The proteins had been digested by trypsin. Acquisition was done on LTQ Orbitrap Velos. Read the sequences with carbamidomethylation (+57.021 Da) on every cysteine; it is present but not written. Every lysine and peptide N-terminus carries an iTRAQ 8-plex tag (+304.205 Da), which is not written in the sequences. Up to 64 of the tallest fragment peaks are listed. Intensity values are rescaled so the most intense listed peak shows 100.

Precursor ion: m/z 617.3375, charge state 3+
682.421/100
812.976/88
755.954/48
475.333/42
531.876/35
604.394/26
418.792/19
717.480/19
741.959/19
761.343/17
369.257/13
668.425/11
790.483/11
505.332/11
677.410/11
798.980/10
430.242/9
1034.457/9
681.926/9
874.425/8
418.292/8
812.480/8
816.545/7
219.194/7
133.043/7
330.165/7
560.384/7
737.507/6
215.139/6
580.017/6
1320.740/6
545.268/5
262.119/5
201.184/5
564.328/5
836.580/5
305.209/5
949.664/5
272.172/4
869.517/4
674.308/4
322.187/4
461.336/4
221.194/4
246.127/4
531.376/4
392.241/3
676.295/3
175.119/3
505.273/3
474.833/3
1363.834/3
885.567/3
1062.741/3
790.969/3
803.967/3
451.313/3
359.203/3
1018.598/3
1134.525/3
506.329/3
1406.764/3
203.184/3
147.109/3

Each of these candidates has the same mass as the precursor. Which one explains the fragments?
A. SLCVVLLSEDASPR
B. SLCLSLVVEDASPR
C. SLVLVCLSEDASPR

Which one? C, SLVLVCLSEDASPR. b and y ions matched to peaks: 10 for A, 8 for B and 14 for C.

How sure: 0.99
Fragment assignments:
immonium C(cam)	133.043
y1	175.119
y2	272.172
y3	359.203
b1	392.241
y4	430.242
b2	505.332
y5	545.268
b3	604.394
y6	674.308
b4	717.480
y7	761.343
b5	816.545
y8	874.425
y9	1034.457